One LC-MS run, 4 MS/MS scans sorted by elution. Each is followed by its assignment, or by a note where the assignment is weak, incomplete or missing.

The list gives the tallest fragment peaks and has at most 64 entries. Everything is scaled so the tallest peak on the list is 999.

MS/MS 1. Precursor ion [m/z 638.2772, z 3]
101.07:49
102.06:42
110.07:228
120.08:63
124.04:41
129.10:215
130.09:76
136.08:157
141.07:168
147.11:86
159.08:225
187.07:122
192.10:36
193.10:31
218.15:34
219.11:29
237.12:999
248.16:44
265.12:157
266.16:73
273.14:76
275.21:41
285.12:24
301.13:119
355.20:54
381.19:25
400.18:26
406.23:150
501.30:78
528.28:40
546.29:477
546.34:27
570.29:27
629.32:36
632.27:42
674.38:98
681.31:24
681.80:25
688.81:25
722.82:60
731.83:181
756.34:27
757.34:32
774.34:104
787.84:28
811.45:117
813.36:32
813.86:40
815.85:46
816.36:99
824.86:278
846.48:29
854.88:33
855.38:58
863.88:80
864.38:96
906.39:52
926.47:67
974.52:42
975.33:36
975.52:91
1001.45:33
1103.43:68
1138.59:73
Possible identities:
1. TYTC[Glutathione]NVDHKPSNTK 0.85
PTMs: glutathionylation on C4
Peak assignments:
101.07:49 (?)
102.06:42 (?)
110.07:228 (immonium H)
120.08:63 (?)
124.04:41 (?)
129.10:215 (y1-H2O)
130.09:76 (y1-NH3)
136.08:157 (immonium Y)
141.07:168 (?)
147.11:86 (y1)
159.08:225 (?)
187.07:122 (?)
192.10:36 (?)
193.10:31 (?)
218.15:34 (?)
219.11:29 (?)
237.12:999 (a2)
248.16:44 (y2)
265.12:157 (b2)
266.16:73 (int HK)
273.14:76 (?)
275.21:41 (?)
285.12:24 (?)
301.13:119 (?)
355.20:54 (?)
381.19:25 (int DHK)
400.18:26 (int PSNT)
406.23:150 (y7^2)
501.30:78 (?)
528.28:40 (y5-H2O)
546.29:477 (y5)
546.34:27 (?)
570.29:27 (y10^2)
629.32:36 (?)
632.27:42 (p-H2O^3)
674.38:98 (y6)
681.31:24 (?)
681.80:25 (?)
688.81:25 (?)
722.82:60 (?)
731.83:181 (?)
756.34:27 (?)
757.34:32 (?)
774.34:104 (y11^2)
787.84:28 (?)
811.45:117 (y7)
813.36:32 (?)
813.86:40 (?)
815.85:46 (y12-H2O^2)
816.36:99 (?)
824.86:278 (y12^2)
846.48:29 (?)
854.88:33 (?)
855.38:58 (?)
863.88:80 (?)
864.38:96 (?)
906.39:52 (y13^2)
926.47:67 (y8)
974.52:42 (?)
975.33:36 (?)
975.52:91 (?)
1001.45:33 (?)
1103.43:68 (?)
1138.59:73 (?)

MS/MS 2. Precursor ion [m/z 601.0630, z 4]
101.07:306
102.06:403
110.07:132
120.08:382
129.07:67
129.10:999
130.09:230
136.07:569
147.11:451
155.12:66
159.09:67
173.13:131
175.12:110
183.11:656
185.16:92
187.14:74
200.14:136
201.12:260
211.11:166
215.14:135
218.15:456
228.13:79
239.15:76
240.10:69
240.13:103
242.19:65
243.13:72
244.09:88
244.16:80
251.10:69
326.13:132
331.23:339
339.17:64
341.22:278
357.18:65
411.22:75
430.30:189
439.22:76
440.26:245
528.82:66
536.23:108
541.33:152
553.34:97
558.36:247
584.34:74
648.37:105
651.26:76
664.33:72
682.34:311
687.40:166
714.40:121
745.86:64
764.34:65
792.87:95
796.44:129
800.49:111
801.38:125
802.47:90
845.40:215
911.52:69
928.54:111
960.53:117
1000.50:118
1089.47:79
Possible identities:
1. EVDLKD[Dehydrated]YEDQQKQLEQVIAK 0.40
2. EVD[Dehydrated]LKDYEDQQKQLEQVIAK 0.25
3. E[Dehydrated]VDLKDYEDQQKQLEQVIAK 0.10
4. EVDLKDYE[Dehydrated]DQQKQLEQVIAK 0.10
The fragments leave the site open.
Peak assignments (best match):
101.07:306 (immonium Q)
102.06:403 (a1)
110.07:132 (?)
120.08:382 (?)
129.07:67 (?)
129.10:999 (y1-H2O)
130.09:230 (y1-NH3)
136.07:569 (immonium Y)
147.11:451 (y1)
155.12:66 (?)
159.09:67 (?)
173.13:131 (?)
175.12:110 (?)
183.11:656 (?)
185.16:92 (?)
187.14:74 (?)
200.14:136 (y2-H2O)
201.12:260 (a2)
211.11:166 (b2-H2O)
215.14:135 (int LE-CO)
218.15:456 (y2)
228.13:79 (int QV)
239.15:76 (?)
240.10:69 (?)
240.13:103 (?)
242.19:65 (int LK)
243.13:72 (int LE)
244.09:88 (int DQ)
244.16:80 (?)
251.10:69 (?)
326.13:132 (b3-H2O)
331.23:339 (y3)
339.17:64 (int EQV-H2O)
341.22:278 (int QVI)
357.18:65 (int EQV)
411.22:75 (?)
430.30:189 (y4)
439.22:76 (b4-H2O)
440.26:245 (?)
528.82:66 (y9^2)
536.23:108 (b9-H2O^2)
541.33:152 (y5-NH3)
553.34:97 (?)
558.36:247 (y5)
584.34:74 (y10-NH3^2)
648.37:105 (y11-NH3^2)
651.26:76 (?)
664.33:72 (b6-H2O)
682.34:311 (b6)
687.40:166 (y6)
714.40:121 (y12^2)
745.86:64 (?)
764.34:65 (?)
792.87:95 (b13-NH3^2)
796.44:129 (?)
800.49:111 (y7)
801.38:125 (b13^2)
802.47:90 (?)
845.40:215 (b7)
911.52:69 (y8-NH3)
928.54:111 (y8)
960.53:117 (?)
1000.50:118 (?)
1089.47:79 (b9)

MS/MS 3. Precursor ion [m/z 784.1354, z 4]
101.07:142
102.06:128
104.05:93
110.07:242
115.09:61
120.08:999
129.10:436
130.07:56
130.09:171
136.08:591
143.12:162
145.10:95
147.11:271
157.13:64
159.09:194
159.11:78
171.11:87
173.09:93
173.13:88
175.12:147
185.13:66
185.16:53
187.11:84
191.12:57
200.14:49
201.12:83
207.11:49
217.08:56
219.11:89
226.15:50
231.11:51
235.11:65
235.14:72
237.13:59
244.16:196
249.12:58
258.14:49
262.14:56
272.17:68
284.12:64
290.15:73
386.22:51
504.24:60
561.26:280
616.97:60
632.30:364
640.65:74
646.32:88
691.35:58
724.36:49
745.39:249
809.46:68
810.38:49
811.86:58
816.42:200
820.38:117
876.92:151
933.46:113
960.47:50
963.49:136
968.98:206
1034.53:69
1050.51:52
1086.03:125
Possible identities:
1. TAQEGDHGSHVYTK[Carbamidomethyl]ALLAYAFALAGNQDK 0.30
2. TAQEGDH[Carbamidomethyl]GSHVYTKALLAYAFALAGNQDK 0.20
3. TAQEGDHGSH[Carbamidomethyl]VYTKALLAYAFALAGNQDK 0.20
The fragments leave the site open.
Peak assignments (best match):
101.07:142 (immonium Q)
102.06:128 (immonium E)
104.05:93 (?)
110.07:242 (immonium H)
115.09:61 (?)
120.08:999 (immonium F)
129.10:436 (y1-H2O)
130.07:56 (?)
130.09:171 (y1-NH3)
136.08:591 (immonium Y)
143.12:162 (?)
145.10:95 (a2)
147.11:271 (y1)
157.13:64 (int AL-CO)
159.09:194 (?)
159.11:78 (?)
171.11:87 (?)
173.09:93 (b2)
173.13:88 (?)
175.12:147 (?)
185.13:66 (int AL)
185.16:53 (?)
187.11:84 (?)
191.12:57 (int AF-CO)
200.14:49 (?)
201.12:83 (?)
207.11:49 (int AY-CO)
217.08:56 (?)
219.11:89 (int AF)
226.15:50 (?)
231.11:51 (?)
235.11:65 (int AY)
235.14:72 (?)
237.13:59 (int HV)
244.16:196 (?)
249.12:58 (?)
258.14:49 (?)
262.14:56 (y2)
272.17:68 (?)
284.12:64 (b3-NH3)
290.15:73 (?)
386.22:51 (?)
504.24:60 (y4)
561.26:280 (y5)
616.97:60 (?)
632.30:364 (y6)
640.65:74 (?)
646.32:88 (b18^3)
691.35:58 (?)
724.36:49 (b20^3)
745.39:249 (y7)
809.46:68 (?)
810.38:49 (?)
811.86:58 (b15-NH3^2)
816.42:200 (y8)
820.38:117 (b15^2)
876.92:151 (b16^2)
933.46:113 (b17^2)
960.47:50 (b18-NH3^2)
963.49:136 (y9)
968.98:206 (b18^2)
1034.53:69 (y10)
1050.51:52 (b19^2)
1086.03:125 (b20^2)

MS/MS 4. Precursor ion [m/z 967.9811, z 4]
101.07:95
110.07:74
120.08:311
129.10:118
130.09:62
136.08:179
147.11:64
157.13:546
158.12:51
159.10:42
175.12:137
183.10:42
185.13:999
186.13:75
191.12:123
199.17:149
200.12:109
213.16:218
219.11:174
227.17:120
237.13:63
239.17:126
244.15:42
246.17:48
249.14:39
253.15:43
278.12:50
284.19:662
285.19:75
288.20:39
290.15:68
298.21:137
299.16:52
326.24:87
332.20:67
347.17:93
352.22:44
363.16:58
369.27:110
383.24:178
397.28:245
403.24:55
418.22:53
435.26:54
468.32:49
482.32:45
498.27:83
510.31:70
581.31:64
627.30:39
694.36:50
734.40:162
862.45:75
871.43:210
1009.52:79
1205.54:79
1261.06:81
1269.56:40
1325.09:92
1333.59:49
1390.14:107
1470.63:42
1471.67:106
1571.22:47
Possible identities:
1. ALVLIAFAQYLQQC[Glutathione]PFEDHVKLVNEVTEFAK 0.25
Peak assignments:
101.07:95 (?)
110.07:74 (immonium H)
120.08:311 (immonium F)
129.10:118 (?)
130.09:62 (y1-NH3)
136.08:179 (immonium Y)
147.11:64 (y1)
157.13:546 (a2)
158.12:51 (?)
159.10:42 (?)
175.12:137 (?)
183.10:42 (?)
185.13:999 (?)
186.13:75 (?)
191.12:123 (?)
199.17:149 (?)
200.12:109 (?)
213.16:218 (?)
219.11:174 (?)
227.17:120 (?)
237.13:63 (?)
239.17:126 (?)
244.15:42 (?)
246.17:48 (?)
249.14:39 (?)
253.15:43 (?)
278.12:50 (?)
284.19:662 (b3)
285.19:75 (?)
288.20:39 (?)
290.15:68 (?)
298.21:137 (int LIA)
299.16:52 (?)
326.24:87 (int LVL)
332.20:67 (?)
347.17:93 (int FAQ)
352.22:44 (?)
363.16:58 (int AQY)
369.27:110 (?)
383.24:178 (?)
397.28:245 (b4)
403.24:55 (?)
418.22:53 (?)
435.26:54 (?)
468.32:49 (?)
482.32:45 (?)
498.27:83 (?)
510.31:70 (?)
581.31:64 (?)
627.30:39 (?)
694.36:50 (y6)
734.40:162 (?)
862.45:75 (?)
871.43:210 (?)
1009.52:79 (?)
1205.54:79 (y18^2)
1261.06:81 (y19-NH3^2)
1269.56:40 (y19^2)
1325.09:92 (y20-NH3^2)
1333.59:49 (y20^2)
1390.14:107 (y21^2)
1470.63:42 (?)
1471.67:106 (y22^2)
1571.22:47 (y24^2)

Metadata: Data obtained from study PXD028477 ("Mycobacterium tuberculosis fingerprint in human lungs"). Species in the dataset: Homo sapiens and Mycobacterium tuberculosis H37Rv. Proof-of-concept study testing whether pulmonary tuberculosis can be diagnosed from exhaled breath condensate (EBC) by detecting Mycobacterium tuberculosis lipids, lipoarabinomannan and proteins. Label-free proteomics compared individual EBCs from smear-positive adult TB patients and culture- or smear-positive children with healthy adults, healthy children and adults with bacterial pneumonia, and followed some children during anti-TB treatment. Digested with trypsin. The instrument used was Q Exactive HF-X.